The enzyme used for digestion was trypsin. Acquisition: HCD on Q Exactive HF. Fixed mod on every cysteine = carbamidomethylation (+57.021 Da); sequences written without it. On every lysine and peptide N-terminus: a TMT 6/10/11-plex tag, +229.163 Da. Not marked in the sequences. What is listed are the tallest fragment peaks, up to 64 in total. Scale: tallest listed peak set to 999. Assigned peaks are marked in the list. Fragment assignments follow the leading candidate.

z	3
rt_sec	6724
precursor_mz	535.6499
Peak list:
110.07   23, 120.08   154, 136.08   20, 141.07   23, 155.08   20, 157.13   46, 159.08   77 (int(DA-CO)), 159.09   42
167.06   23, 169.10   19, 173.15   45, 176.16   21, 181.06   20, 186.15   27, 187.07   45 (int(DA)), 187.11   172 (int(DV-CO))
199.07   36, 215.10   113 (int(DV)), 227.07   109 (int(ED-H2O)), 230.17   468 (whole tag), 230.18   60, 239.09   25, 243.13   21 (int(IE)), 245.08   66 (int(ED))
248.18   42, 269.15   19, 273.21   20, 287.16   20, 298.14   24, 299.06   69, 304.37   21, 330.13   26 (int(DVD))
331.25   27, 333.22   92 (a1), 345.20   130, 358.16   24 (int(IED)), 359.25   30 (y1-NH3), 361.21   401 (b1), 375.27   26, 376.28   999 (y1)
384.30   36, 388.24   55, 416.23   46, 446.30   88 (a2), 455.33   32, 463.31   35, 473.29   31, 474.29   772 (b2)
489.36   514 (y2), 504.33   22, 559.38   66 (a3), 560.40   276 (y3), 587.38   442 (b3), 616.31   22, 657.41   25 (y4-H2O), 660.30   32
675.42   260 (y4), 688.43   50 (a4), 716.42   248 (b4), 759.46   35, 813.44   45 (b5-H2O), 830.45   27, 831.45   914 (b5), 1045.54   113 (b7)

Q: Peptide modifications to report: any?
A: No modifications to list.

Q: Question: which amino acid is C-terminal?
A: Lysine, K.

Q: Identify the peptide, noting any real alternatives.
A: MLIEDVDALK
Estimated probability: 99%